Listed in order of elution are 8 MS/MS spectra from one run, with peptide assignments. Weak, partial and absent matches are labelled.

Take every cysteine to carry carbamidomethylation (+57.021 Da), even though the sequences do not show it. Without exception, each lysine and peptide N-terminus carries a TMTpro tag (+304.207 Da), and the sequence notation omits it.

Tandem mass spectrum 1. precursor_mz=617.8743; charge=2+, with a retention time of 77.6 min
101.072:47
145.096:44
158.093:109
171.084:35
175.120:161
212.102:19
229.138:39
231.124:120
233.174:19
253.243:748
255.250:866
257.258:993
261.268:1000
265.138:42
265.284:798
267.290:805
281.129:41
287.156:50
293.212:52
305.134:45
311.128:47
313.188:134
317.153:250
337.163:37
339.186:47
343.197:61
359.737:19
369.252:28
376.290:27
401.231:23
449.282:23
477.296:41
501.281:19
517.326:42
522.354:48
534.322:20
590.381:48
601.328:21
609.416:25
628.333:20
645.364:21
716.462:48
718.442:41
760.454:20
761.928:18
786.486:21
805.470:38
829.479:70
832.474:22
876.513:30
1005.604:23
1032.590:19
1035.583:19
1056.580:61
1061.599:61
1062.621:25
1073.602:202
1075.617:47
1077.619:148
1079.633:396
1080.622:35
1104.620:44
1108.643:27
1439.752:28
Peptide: TALQSALAR (prob. 0.90)
Formula: C47[13C]7H96N14[15N]2O16; Theoretical neutral mass: 1233.7366 Da; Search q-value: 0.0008; Neutral mass: 1233.734 Da; Order not shown by the fragments: L7-A8
Assignments: 175.120 is y1+, 645.364 is y6+, 829.479 is y8+, 477.296 is b2+, 590.381 is b3+, 718.442 is b4+, 805.470 is b5+, 876.513 is b6+, 158.093 is y1-NH3+, 628.333 is y6-NH3+, 101.072 is immonium Q

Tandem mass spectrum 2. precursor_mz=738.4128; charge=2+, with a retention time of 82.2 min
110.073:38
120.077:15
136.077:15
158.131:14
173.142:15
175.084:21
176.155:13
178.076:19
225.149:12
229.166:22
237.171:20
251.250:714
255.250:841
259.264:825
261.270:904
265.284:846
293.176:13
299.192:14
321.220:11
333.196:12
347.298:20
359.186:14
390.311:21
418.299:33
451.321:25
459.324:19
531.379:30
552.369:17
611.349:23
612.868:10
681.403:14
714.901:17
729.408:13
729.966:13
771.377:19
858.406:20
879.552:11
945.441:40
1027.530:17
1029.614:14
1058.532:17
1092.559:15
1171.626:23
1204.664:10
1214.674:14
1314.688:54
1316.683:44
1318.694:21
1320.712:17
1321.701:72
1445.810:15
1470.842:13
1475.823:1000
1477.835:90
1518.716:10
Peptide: LLSSCCK (prob. 0.65); ILSSCCK (prob. 0.25)
Mass alone cannot separate the I and L versions.
Neutral mass: 1474.811 Da
Assignments under the best match: 451.321 is y1+, 611.349 is y2+, 771.377 is y3+, 858.406 is y4+, 945.441 is y5+, 1058.532 is y6+, 418.299 is b1+, 531.379 is b2+, 390.311 is a1+, 729.408 is prec-H2O++, 1475.823 is prec+

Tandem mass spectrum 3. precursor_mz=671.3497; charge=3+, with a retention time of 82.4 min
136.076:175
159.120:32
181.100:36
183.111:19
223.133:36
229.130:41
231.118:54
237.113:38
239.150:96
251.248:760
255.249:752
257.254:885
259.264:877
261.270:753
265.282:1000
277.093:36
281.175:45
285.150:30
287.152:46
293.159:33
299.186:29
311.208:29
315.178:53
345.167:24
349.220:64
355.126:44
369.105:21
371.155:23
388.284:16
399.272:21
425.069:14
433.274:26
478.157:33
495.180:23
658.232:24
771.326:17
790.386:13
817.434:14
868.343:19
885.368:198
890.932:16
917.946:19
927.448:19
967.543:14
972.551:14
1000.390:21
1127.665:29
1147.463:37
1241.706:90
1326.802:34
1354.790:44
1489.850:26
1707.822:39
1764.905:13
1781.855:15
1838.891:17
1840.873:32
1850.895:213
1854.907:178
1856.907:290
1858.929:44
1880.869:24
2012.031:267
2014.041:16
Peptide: QKFDNLYCCR (prob. 0.90)
Formula: C75[13C]14H140N20[15N]4O24S2; Theoretical neutral mass: 2011.0265 Da; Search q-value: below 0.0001; Neutral mass: 2011.027 Da; Order not shown by the fragments: C8-R10
Assignments: 495.180 is y3+, 658.232 is y4+, 771.326 is y5+, 885.368 is y6+, 1000.390 is y7+, 1147.463 is y8+, 790.386 is y9++, 433.274 is b1+, 1127.665 is b4+, 1241.706 is b5+, 1354.790 is b6+, 478.157 is y3-NH3+, 868.343 is y6-NH3+, 1326.802 is a6+, 2012.031 is prec+, 136.076 is immonium Y

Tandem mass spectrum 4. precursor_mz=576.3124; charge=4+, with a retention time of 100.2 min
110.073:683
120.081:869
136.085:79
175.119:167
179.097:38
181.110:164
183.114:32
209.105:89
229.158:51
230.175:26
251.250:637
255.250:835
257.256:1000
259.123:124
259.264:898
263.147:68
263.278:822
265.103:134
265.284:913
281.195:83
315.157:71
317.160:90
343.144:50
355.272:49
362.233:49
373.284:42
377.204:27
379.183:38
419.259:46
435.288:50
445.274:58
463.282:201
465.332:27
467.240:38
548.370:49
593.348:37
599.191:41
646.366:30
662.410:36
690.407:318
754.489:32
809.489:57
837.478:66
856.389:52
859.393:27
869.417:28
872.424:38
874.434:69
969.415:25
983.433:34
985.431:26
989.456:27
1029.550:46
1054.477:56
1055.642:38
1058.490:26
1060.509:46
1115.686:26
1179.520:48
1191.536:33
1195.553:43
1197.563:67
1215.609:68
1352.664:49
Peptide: GTINFLHADCDKFR (prob. 0.99)
Formula: C90[13C]14H162N24[15N]4O28S; Theoretical neutral mass: 2301.2185 Da; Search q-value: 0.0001; Neutral mass: 2301.220 Da; Order not shown by the fragments: I3-N4, A8-D9, C10-D11, K12-F13
Assignments: 175.119 is y1+, 754.489 is y3+, 1029.550 is y5+, 1215.609 is y7+, 1352.664 is y8+, 362.233 is b1+, 463.282 is b2+, 690.407 is b4+, 837.478 is b5+, 445.274 is b2-H2O+, 435.288 is a2+, 548.370 is a3+, 662.410 is a4+, 110.073 is immonium H, 120.081 is immonium F

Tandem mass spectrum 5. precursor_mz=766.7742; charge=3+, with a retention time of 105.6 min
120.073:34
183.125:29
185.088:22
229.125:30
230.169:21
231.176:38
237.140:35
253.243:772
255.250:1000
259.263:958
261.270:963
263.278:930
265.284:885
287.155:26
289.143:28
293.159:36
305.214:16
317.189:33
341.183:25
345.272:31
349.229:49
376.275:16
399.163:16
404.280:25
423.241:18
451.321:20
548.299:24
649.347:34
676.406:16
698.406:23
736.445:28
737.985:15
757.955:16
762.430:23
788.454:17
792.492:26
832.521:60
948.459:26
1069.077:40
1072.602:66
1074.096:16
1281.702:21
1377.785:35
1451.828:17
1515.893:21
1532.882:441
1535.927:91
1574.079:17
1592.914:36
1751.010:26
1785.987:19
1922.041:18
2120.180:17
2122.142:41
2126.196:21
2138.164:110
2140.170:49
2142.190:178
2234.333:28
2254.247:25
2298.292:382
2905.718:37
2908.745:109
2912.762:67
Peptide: AGDTLSGTCLLIANKR (prob. 0.90)
Formula: C86[13C]14H174N24[15N]4O30S; Theoretical neutral mass: 2297.3022 Da; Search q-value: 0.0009; Neutral mass: 2297.301 Da; Order not shown by the fragments: A1-D3, S6-I12, A13-R16
Assignments: 792.492 is y4+, 1751.010 is y13+, 548.299 is b3+, 649.347 is b4+, 762.430 is b5+, 2298.292 is prec+, 305.214 is whole tag

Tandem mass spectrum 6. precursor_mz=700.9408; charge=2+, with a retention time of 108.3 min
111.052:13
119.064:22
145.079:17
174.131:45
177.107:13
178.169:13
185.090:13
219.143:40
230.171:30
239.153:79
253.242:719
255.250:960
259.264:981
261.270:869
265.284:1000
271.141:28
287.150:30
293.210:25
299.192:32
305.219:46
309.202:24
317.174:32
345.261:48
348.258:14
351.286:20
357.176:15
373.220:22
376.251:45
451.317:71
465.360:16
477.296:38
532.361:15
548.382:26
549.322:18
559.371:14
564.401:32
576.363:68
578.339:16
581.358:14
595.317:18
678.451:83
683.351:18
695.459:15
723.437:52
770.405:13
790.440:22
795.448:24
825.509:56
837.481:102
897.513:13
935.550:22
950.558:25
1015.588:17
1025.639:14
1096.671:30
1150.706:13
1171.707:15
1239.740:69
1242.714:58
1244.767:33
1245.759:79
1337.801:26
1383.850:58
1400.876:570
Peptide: ATVFNLK (prob. 0.90)
Formula: C53[13C]14H111N11[15N]4O16; Theoretical neutral mass: 1399.8684 Da; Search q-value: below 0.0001; Neutral mass: 1399.867 Da; Order not shown by the fragments: none
Assignments: 451.317 is y1+, 564.401 is y2+, 678.451 is y3+, 825.509 is y4+, 1025.639 is y6+, 376.251 is b1+, 477.296 is b2+, 576.363 is b3+, 723.437 is b4+, 837.481 is b5+, 950.558 is b6+, 348.258 is a1+, 1400.876 is prec+

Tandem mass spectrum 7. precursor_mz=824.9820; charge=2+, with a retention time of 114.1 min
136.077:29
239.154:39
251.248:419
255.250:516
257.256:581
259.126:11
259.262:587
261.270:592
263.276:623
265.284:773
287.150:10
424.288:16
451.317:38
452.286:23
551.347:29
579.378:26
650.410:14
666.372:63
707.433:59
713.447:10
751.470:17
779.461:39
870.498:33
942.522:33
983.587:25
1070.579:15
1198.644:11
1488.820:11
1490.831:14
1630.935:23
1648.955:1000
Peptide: FVDLYGAQK (prob. 0.90)
Formula: C65[13C]14H123N13[15N]4O20; Theoretical neutral mass: 1647.9481 Da; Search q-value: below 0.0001; Neutral mass: 1647.949 Da; Order not shown by the fragments: none
Assignments: 451.317 is y1+, 579.378 is y2+, 650.410 is y3+, 707.433 is y4+, 870.498 is y5+, 983.587 is y6+, 452.286 is b1+, 551.347 is b2+, 666.372 is b3+, 779.461 is b4+, 942.522 is b5+, 1070.579 is b7+, 1198.644 is b8+, 424.288 is a1+, 1648.955 is prec+, 136.077 is immonium Y

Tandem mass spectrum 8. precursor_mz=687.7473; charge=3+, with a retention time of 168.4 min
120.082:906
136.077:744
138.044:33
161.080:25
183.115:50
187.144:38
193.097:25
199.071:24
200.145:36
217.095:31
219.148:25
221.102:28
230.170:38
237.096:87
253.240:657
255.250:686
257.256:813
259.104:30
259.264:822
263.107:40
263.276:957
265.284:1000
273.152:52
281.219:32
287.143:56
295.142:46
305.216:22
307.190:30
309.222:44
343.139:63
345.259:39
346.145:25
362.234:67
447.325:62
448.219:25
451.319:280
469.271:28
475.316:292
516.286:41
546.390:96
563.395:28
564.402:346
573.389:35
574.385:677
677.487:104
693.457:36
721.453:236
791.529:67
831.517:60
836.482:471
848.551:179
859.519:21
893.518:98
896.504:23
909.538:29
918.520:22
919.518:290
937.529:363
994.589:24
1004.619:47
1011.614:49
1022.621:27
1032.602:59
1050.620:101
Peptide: GLVFDTLYGNLLK (prob. 0.99)
Formula: C85[13C]14H159N17[15N]4O25; Theoretical neutral mass: 2060.2167 Da; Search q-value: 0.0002; Neutral mass: 2060.220 Da; Order not shown by the fragments: none
Assignments: 451.319 is y1+, 564.402 is y2+, 677.487 is y3+, 791.529 is y4+, 848.551 is y5+, 1011.614 is y6+, 362.234 is b1+, 475.316 is b2+, 574.385 is b3+, 721.453 is b4+, 836.482 is b5+, 937.529 is b6+, 1050.620 is b7+, 831.517 is y5-NH3+, 994.589 is y6-NH3+, 919.518 is b6-H2O+, 1032.602 is b7-H2O+, 447.325 is a2+, 546.390 is a3+, 693.457 is a4+, 909.538 is a6+, 1022.621 is a7+, 448.219 is internal-LYGN, 120.082 is immonium F, 136.077 is immonium Y, 305.216 is whole tag

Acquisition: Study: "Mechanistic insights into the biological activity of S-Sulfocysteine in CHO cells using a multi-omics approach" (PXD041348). The sample under study is from Cricetulus griseus. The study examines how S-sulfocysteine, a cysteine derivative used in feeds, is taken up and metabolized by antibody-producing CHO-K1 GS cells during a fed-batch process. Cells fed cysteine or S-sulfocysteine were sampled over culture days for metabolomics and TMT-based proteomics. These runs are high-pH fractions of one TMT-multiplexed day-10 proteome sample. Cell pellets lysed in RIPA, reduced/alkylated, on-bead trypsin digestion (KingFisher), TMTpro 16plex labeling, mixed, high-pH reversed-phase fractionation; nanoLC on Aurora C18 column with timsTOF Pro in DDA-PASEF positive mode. Sample details: run type: fraction series; strain: CHO-K1 GS; material: cells; extract: tryptic peptides, high pH reversed-phase fraction; fraction: fraction 4. Protein digestion was performed with trypsin. Run on timsTOF Pro.